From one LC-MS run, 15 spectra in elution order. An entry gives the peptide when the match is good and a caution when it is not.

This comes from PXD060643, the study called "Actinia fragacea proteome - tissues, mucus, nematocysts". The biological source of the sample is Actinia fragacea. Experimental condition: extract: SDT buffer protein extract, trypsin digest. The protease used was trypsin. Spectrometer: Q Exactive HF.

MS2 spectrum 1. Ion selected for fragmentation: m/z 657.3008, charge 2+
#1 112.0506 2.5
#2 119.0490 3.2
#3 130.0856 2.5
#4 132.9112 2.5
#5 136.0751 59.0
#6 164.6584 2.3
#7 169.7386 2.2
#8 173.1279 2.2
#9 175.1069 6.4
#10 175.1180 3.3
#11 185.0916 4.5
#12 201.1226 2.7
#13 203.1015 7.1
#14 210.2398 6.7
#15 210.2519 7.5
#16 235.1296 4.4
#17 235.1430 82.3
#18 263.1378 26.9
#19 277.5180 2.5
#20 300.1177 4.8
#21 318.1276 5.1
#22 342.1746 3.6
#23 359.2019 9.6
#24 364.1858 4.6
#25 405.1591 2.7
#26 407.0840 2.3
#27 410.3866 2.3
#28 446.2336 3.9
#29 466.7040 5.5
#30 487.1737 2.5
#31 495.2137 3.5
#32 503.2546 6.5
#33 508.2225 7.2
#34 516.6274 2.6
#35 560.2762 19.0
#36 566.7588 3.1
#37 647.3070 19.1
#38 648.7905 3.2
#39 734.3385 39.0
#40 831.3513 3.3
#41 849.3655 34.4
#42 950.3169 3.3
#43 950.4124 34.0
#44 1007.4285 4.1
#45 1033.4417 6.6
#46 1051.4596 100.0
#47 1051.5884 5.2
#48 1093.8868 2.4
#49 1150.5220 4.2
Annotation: -
Matches: none found

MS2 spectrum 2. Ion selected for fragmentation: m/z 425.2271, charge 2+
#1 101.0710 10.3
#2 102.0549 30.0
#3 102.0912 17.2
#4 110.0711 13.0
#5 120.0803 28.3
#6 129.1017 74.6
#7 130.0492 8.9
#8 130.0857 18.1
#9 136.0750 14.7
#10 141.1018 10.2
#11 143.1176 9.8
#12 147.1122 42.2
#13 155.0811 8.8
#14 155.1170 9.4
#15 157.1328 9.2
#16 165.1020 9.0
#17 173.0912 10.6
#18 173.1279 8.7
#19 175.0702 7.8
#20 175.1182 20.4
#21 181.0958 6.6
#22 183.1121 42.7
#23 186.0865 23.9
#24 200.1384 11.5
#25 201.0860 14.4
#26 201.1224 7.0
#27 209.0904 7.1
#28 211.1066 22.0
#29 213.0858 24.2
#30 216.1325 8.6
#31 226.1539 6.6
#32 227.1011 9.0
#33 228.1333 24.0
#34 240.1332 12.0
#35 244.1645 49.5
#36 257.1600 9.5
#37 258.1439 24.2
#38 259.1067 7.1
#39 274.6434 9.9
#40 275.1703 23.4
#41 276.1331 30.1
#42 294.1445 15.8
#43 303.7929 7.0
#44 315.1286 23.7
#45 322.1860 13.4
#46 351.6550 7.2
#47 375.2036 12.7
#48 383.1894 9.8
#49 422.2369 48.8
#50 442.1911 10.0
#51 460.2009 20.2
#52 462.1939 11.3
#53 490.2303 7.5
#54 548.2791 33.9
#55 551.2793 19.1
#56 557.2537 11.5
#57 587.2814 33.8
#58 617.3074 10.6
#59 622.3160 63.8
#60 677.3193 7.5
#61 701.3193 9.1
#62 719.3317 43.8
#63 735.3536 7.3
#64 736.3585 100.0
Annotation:
m/z 147.1122: y1 +K
m/z 275.1703: y2 +Q
m/z 422.2369: y3 +F
m/z 551.2793: y4 +E
m/z 622.3160: y5 +A
m/z 736.3585: y6 +N
m/z 228.1333: b2 +LN
m/z 129.1017: y1-H2O
m/z 130.0857: y1-NH3
m/z 257.1600: y2-H2O
m/z 258.1439: y2-NH3
m/z 719.3317: y6-NH3
m/z 211.1066: b2-NH3
m/z 200.1384: a2
m/z 315.1286: int(NAE)
m/z 462.1939: int(NAEF)
m/z 101.0710: imm Q
m/z 102.0549: imm E
m/z 120.0803: imm F
Matches:
  LNAEFQK, probability 0.95
Theoretical neutral mass: 848.4392 Da

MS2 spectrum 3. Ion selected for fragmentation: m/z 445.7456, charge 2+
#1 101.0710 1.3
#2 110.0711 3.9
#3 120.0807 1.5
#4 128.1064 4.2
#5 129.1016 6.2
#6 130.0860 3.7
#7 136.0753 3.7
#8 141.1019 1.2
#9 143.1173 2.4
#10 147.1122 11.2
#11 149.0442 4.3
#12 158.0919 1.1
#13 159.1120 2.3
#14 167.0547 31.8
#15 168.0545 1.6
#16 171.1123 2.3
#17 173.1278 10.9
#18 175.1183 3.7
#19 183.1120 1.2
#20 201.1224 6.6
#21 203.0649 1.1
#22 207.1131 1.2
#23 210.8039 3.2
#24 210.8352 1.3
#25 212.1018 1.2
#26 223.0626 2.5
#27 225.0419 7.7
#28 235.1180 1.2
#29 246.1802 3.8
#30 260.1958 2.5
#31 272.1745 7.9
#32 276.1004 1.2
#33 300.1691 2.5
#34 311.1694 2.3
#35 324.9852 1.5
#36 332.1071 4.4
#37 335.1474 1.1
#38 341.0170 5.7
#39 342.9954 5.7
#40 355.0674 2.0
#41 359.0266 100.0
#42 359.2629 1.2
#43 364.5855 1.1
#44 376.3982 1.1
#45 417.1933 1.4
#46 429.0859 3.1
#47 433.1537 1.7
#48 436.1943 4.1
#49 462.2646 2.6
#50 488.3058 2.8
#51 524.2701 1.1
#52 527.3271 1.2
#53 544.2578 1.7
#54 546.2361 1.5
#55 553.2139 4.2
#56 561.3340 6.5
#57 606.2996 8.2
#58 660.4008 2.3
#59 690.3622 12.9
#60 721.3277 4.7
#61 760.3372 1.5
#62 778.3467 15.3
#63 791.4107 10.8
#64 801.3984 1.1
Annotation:
m/z 147.1122: y1 +K
m/z 246.1802: y2 +V
m/z 359.2629: y3 +L
m/z 488.3058: y4 +E
m/z 690.3622: y6 +SD
m/z 791.4107: y7 +T
m/z 201.1224: b2 +VT
m/z 129.1016: y1-H2O
m/z 130.0860: y1-NH3
m/z 183.1120: b2-H2O
m/z 173.1278: a2
Matches:
  VTSDELVK, probability 0.95
Theoretical neutral mass: 889.4757 Da; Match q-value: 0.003

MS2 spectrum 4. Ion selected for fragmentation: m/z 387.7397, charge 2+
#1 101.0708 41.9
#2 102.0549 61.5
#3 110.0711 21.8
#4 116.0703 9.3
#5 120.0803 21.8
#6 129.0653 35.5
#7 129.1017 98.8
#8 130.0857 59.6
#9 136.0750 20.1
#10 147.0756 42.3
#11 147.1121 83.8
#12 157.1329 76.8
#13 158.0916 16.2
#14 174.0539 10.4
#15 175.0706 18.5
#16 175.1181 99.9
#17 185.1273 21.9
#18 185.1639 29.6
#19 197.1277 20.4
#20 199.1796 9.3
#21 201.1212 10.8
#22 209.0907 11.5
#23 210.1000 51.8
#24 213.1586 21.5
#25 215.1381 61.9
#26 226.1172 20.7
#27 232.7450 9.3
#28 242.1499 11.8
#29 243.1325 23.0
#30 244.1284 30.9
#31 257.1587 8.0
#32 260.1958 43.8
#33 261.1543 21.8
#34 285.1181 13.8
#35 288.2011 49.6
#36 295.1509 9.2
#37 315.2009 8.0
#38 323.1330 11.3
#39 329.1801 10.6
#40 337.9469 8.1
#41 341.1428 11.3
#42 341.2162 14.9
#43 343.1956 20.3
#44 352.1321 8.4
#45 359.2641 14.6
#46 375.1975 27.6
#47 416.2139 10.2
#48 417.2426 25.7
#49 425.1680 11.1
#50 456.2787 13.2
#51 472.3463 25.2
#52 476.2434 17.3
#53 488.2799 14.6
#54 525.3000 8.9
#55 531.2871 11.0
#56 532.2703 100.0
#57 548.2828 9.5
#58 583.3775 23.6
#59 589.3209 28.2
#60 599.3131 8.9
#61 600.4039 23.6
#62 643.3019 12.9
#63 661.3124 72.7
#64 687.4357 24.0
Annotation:
m/z 147.1121: y1 +K
m/z 260.1958: y2 +I
m/z 359.2641: y3 +V
m/z 472.3463: y4 +L
m/z 600.4039: y5 +Q
m/z 687.4357: y6 +S
m/z 175.0706: b2 +SS
m/z 416.2139: b4 +QL
m/z 129.1017: y1-H2O
m/z 130.0857: y1-NH3
m/z 583.3775: y5-NH3
m/z 285.1181: b3-H2O
m/z 147.0756: a2
m/z 329.1801: int(SQL)
m/z 341.2162: int(QLV)
m/z 101.0708: imm Q
Matches:
  SSQLVIK, probability 0.95
Theoretical neutral mass: 773.4647 Da; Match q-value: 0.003

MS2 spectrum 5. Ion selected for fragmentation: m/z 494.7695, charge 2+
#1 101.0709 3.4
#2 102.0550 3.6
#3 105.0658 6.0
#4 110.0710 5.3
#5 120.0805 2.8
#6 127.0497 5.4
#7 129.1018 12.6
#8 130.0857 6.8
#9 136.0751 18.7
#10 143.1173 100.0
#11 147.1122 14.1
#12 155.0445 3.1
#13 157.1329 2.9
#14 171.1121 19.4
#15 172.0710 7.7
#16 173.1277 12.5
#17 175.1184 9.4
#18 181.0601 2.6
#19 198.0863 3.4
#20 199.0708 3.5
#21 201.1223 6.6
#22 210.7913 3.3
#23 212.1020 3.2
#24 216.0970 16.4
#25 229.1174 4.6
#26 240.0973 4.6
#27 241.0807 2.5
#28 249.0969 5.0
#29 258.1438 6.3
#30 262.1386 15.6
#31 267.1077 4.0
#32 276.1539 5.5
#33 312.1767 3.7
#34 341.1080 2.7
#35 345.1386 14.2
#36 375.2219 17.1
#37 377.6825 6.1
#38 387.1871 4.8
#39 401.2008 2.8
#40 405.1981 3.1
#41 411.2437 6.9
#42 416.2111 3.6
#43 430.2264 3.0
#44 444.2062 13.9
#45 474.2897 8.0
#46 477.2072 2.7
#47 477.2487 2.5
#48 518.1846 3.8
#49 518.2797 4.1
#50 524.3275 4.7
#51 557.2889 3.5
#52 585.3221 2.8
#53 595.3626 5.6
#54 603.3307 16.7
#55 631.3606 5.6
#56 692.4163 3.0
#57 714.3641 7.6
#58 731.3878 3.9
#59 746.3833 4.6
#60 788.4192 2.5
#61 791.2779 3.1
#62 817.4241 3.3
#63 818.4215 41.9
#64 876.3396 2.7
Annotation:
m/z 147.1122: y1 +K
m/z 262.1386: y2 +D
m/z 375.2219: y3 +I
m/z 474.2897: y4 +V
m/z 603.3307: y5 +E
m/z 731.3878: y6 +Q
m/z 818.4215: y7 +S
m/z 171.1121: b2 +GI
m/z 258.1438: b3 +S
m/z 129.1018: y1-H2O
m/z 130.0857: y1-NH3
m/z 585.3221: y5-H2O
m/z 714.3641: y6-NH3
m/z 401.2008: y7-NH3^2
m/z 143.1173: a2
m/z 173.1277: int(IS-CO)
m/z 198.0863: int(SQ-H2O)
m/z 201.1223: int(IS)
m/z 216.0970: int(SQ)
m/z 229.1174: int(EV)
m/z 345.1386: int(SQE)
m/z 444.2062: int(SQEV)
m/z 101.0709: imm Q
m/z 102.0550: imm E
Matches:
  GISQEVIDK, probability 0.98
Theoretical neutral mass: 987.5237 Da; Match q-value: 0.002

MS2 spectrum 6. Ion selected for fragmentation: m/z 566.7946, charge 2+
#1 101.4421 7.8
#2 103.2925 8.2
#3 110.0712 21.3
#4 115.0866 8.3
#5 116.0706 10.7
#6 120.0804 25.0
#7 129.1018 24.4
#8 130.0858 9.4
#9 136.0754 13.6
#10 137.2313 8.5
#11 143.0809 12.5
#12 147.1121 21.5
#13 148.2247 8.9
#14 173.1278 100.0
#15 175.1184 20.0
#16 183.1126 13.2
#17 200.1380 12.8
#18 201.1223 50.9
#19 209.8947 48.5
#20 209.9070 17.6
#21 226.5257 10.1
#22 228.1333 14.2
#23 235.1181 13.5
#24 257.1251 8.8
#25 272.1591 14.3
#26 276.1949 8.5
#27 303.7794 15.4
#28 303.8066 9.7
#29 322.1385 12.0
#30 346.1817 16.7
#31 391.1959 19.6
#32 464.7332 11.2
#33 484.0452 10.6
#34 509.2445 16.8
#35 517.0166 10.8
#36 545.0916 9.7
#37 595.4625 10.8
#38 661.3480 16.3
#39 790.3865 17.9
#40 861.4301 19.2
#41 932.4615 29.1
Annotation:
m/z 147.1121: y1 +K
m/z 661.3480: y6
m/z 790.3865: y7 +E
m/z 861.4301: y8 +A
m/z 932.4615: y9 +A
m/z 201.1223: b2 +SL
m/z 272.1591: b3 +A
m/z 129.1018: y1-H2O
m/z 130.0858: y1-NH3
m/z 183.1126: b2-H2O
m/z 173.1278: a2
Matches:
  SLAAESANELK, probability 0.90
Theoretical neutral mass: 1131.5772 Da; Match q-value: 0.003

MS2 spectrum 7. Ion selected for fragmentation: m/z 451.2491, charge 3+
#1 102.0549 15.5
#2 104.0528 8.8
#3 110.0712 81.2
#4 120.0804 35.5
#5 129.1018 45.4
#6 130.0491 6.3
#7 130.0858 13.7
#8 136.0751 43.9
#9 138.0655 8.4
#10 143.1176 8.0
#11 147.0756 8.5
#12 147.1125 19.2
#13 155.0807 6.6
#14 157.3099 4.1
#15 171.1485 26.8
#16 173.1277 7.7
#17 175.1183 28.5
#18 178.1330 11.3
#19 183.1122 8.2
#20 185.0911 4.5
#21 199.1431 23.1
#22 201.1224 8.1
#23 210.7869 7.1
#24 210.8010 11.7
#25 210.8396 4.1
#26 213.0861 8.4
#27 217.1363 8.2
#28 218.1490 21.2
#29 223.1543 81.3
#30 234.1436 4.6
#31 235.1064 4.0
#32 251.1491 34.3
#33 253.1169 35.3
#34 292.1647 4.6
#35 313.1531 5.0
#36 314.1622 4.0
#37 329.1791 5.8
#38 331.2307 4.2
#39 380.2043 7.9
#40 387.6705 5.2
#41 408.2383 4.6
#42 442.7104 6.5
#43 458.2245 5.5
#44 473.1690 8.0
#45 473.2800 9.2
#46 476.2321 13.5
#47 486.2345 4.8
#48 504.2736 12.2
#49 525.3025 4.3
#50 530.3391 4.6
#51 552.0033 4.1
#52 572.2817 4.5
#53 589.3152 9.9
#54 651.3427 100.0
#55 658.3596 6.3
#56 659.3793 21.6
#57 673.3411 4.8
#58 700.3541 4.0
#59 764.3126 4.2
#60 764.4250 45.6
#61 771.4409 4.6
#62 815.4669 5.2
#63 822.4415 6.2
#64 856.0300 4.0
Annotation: -
Matches: not identified

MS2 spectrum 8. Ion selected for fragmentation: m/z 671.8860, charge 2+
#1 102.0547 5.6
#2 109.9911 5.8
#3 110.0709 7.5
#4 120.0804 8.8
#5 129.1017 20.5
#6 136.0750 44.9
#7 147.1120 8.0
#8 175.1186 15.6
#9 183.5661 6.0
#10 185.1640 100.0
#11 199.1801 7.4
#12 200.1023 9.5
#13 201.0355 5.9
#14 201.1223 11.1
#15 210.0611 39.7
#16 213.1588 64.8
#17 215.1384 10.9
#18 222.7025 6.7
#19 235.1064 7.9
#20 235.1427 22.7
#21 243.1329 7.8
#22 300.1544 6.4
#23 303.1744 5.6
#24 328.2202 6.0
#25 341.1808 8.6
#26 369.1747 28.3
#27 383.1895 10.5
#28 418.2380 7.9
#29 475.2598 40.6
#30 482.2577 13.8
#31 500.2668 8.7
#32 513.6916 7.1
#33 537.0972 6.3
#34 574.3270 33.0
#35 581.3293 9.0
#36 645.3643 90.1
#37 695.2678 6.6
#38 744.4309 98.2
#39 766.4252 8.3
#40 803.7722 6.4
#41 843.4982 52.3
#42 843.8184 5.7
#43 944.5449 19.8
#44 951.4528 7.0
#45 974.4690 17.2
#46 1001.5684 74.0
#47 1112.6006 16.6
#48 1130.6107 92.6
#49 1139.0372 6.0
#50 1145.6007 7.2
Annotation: -
Matches: unknown

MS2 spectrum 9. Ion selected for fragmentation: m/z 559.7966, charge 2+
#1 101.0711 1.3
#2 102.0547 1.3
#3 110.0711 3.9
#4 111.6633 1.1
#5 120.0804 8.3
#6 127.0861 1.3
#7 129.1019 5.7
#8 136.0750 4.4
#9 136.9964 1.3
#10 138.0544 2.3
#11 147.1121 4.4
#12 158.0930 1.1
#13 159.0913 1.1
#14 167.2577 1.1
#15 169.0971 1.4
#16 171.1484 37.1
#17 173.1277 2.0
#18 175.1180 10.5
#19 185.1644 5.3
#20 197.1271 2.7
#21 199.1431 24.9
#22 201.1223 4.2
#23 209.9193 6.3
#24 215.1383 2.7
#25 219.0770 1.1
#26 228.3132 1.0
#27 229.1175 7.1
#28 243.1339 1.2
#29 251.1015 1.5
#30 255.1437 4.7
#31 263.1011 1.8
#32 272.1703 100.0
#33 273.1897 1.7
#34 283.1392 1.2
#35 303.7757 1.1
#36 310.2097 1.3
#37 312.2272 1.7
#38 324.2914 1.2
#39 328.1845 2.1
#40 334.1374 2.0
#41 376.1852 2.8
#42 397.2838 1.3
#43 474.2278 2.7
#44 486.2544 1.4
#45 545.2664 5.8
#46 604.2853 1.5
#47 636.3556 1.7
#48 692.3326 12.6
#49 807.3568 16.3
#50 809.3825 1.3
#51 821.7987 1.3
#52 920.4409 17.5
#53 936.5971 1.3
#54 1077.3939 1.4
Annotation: -
Matches: none found

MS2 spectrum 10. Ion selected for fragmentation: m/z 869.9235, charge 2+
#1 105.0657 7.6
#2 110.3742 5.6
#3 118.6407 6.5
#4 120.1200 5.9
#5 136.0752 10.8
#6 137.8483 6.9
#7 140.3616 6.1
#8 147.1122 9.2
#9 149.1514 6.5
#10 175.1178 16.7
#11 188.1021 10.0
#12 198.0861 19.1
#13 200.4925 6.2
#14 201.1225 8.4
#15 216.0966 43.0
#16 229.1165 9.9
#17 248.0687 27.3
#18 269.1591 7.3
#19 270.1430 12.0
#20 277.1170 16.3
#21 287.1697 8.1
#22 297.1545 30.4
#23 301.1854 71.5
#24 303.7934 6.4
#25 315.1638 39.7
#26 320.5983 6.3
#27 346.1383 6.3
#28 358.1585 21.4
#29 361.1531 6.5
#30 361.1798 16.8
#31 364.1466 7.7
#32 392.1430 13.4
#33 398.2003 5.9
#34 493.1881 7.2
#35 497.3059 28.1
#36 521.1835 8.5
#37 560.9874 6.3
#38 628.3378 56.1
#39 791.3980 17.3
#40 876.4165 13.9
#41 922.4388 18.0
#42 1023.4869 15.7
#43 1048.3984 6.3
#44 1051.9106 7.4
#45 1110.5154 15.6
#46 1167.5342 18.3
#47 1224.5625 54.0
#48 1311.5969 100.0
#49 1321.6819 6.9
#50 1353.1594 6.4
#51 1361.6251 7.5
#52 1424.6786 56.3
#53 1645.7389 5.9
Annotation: -
Matches: not identified

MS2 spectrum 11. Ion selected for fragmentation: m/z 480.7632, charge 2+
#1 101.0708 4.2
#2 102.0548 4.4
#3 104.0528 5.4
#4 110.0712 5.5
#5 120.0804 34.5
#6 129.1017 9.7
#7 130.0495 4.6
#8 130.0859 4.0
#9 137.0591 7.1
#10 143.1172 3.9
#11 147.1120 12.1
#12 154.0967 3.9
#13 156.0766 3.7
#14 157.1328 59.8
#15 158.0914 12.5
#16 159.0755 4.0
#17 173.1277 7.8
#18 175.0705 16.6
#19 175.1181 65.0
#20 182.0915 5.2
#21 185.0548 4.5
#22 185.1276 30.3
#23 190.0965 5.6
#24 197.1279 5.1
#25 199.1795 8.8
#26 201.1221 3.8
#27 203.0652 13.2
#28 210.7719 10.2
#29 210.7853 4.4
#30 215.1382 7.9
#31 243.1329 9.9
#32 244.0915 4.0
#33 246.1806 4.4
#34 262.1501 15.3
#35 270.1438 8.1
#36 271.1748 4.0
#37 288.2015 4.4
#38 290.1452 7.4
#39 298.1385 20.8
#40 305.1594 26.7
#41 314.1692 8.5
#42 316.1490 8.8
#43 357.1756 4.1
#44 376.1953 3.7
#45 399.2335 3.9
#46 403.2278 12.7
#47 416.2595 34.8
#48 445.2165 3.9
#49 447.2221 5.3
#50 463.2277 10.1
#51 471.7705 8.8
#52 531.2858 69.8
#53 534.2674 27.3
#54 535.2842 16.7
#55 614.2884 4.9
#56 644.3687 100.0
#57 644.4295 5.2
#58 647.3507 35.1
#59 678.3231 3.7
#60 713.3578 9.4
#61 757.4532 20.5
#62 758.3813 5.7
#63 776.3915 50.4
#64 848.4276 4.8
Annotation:
m/z 175.1181: y1 +R
m/z 290.1452: y2 +D
m/z 403.2278: y3 +L
m/z 534.2674: y4 +M
m/z 647.3507: y5 +L
m/z 776.3915: y6 +E
m/z 185.1276: b2 +AL
m/z 314.1692: b3 +E
m/z 158.0914: y1-NH3
m/z 758.3813: y6-H2O
m/z 157.1328: a2
m/z 102.0548: imm E
m/z 104.0528: imm M
Matches:
  ALELMLDR, probability 0.98
Theoretical neutral mass: 959.5110 Da; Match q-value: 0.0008
Another precursor seems to contribute: DSIIDQLR (2+, m/z 480.26): b2 203.0652, y2 288.2015, b3 316.1490, y3 416.2595, y4 531.2858, y5 644.3687, y6 757.4532

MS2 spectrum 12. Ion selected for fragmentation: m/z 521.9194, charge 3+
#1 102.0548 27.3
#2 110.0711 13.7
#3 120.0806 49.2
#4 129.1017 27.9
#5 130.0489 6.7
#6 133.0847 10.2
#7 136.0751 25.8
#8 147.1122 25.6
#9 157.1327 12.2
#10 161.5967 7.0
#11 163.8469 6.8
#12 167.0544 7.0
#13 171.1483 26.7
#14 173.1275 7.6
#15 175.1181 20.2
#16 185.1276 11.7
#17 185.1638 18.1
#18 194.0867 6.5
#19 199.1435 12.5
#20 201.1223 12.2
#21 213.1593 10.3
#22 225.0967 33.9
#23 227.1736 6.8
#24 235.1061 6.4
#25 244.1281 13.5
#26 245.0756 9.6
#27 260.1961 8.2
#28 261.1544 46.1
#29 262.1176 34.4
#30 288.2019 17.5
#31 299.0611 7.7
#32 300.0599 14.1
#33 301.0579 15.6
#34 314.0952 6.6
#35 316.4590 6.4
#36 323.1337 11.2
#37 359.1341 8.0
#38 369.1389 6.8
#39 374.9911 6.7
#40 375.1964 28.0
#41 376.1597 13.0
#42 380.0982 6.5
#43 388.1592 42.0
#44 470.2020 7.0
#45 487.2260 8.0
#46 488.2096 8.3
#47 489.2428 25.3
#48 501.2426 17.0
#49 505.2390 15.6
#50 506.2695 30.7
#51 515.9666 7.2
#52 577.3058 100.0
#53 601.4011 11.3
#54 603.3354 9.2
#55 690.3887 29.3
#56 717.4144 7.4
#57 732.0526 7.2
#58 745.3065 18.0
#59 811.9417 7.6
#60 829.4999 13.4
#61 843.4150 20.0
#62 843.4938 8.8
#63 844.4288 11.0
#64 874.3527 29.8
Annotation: -
Matches: unassigned

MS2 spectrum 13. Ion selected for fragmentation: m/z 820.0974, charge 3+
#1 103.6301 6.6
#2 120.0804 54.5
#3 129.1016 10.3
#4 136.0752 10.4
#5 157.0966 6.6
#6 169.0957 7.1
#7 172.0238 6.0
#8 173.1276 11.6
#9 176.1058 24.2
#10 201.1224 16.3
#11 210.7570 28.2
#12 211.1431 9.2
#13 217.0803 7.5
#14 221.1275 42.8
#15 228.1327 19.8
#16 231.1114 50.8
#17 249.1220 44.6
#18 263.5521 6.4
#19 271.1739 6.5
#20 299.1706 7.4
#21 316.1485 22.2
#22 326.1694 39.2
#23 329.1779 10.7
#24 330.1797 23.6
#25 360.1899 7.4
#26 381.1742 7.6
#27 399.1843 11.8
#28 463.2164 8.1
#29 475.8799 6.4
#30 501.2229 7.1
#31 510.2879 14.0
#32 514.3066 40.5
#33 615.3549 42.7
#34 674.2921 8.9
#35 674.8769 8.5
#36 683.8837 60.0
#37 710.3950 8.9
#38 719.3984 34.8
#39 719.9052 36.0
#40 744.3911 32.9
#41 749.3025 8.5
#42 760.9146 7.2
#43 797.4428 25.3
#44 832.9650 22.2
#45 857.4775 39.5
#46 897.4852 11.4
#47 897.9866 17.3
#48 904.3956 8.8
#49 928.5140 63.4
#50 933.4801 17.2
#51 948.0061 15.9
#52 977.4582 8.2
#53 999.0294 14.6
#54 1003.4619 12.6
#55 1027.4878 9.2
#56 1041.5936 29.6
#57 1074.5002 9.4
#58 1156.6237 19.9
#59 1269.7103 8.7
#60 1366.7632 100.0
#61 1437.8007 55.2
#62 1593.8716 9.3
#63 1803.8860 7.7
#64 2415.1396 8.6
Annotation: -
Matches: no confident match

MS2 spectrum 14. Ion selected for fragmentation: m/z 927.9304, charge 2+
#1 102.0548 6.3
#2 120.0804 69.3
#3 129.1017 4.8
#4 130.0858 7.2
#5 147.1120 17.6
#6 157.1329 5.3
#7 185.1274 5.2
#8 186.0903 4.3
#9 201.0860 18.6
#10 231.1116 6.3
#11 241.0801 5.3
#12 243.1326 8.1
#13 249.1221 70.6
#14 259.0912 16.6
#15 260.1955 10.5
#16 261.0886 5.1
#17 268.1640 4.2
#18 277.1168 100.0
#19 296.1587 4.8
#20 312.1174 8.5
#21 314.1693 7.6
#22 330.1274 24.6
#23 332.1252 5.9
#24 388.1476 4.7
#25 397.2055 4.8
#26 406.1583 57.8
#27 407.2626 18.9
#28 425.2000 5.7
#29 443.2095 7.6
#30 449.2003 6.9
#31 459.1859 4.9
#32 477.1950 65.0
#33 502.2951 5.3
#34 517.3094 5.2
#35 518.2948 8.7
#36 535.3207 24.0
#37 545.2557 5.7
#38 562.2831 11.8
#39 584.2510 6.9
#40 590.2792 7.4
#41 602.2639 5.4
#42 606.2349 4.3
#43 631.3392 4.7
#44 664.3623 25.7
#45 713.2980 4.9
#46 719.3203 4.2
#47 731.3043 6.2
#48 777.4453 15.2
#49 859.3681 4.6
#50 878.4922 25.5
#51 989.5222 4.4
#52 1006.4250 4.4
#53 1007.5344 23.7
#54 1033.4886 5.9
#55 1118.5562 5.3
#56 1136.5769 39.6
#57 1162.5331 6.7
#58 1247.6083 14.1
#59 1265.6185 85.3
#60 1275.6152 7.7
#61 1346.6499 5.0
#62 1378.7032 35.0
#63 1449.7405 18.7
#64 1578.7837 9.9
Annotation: -
Matches: not identified
Part of the spectrum fits: FEEAIEEETLEQFLK (2+, m/z 927.95): y1 147.1120, y2 260.1955, b2 277.1168, b3 406.1583, y3 407.2626, b4 477.1950, y4 535.3207, b5 590.2792, y5 664.3623, b6 719.3203, y6 777.4453, y7 878.4922, y8 1007.5344, y9 1136.5769, y10 1265.6185, y11 1378.7032, y12 1449.7405, y13 1578.7837

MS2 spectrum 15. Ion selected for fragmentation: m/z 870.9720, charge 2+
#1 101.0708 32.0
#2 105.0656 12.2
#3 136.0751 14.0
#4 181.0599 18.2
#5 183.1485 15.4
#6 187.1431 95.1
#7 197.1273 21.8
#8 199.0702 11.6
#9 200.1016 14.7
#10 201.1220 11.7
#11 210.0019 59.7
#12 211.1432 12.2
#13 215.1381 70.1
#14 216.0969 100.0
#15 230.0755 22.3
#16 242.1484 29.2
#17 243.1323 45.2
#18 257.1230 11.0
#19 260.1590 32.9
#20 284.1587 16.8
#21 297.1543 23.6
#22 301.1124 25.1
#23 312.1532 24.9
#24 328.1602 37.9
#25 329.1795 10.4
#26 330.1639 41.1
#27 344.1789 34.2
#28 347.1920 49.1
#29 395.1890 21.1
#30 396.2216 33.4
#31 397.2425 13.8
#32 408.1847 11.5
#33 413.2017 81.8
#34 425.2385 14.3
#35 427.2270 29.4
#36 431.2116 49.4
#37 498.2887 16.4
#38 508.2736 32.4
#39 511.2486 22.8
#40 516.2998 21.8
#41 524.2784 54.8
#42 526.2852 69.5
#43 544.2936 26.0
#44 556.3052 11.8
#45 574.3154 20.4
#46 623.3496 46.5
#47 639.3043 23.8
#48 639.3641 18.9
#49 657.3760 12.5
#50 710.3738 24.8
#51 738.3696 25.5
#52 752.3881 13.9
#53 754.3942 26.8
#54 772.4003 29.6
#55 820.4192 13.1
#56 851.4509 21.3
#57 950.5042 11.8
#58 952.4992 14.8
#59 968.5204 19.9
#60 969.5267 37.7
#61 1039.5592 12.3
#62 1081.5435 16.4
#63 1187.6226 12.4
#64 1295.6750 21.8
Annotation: -
Matches: unknown